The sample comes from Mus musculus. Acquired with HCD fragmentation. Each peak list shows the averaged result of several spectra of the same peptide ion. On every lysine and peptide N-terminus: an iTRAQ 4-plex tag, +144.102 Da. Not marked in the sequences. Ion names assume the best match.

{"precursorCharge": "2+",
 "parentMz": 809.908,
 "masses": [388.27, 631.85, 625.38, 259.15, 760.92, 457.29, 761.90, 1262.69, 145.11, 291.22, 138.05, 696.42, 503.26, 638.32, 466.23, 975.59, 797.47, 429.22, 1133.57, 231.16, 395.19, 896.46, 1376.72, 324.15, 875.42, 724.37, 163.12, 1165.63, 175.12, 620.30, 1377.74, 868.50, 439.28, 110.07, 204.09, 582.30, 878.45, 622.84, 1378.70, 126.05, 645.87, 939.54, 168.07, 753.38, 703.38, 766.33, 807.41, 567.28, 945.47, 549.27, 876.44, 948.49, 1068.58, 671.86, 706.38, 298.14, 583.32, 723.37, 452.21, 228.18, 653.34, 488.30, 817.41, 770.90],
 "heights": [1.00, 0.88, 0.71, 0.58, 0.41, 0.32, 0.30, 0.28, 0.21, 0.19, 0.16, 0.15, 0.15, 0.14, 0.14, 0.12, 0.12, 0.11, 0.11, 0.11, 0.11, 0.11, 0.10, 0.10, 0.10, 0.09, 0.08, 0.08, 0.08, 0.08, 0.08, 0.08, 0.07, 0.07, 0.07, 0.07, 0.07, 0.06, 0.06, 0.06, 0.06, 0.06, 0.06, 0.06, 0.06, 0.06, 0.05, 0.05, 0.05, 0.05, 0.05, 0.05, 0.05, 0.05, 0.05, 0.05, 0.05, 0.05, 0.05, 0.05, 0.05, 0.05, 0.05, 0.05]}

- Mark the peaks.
  291.22 y1, 388.27 y2, 723.37 y5, 259.15 b1, 582.30 b4, 653.34 b5, 724.37 b6, 896.46 b8, 457.29 y3-H3PO4, 625.38 y5-H3PO4, 696.42 y6-H3PO4, 797.47 y7-H3PO4, 868.50 y8-H3PO4, 939.54 y9-H3PO4, 1068.58 y10-H3PO4, 1165.63 y11-H3PO4, 583.32 y11-H3PO4(2+), 1262.69 y12-H3PO4, 631.85 y12-H3PO4(2+), 706.38 b6-H2O, 807.41 b7-H2O, 878.45 b8-H2O, 1133.57 b11-H3PO4, 231.16 a1, 760.92 precursor-H3PO4(2+), 298.14 PEA internal, 324.15 PPE internal, 395.19 PPEA internal, 466.23 PPEAA internal, 567.28 PPEAAT internal, 145.11 cleaved tag

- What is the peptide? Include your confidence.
  NPPEAATAPAS(ph)PK
Assignment confidence: very strong
Close rivals: nothing close

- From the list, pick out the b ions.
  b1, b4, b5, b6 and b8.

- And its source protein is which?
  Neural cell adhesion molecule 1 (Ncam1, P13595), residues 995 to 1007.

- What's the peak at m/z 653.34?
  The ion at m/z 653.34 is b5, corresponding to the first 5 residues (NPPEA), charge 1+.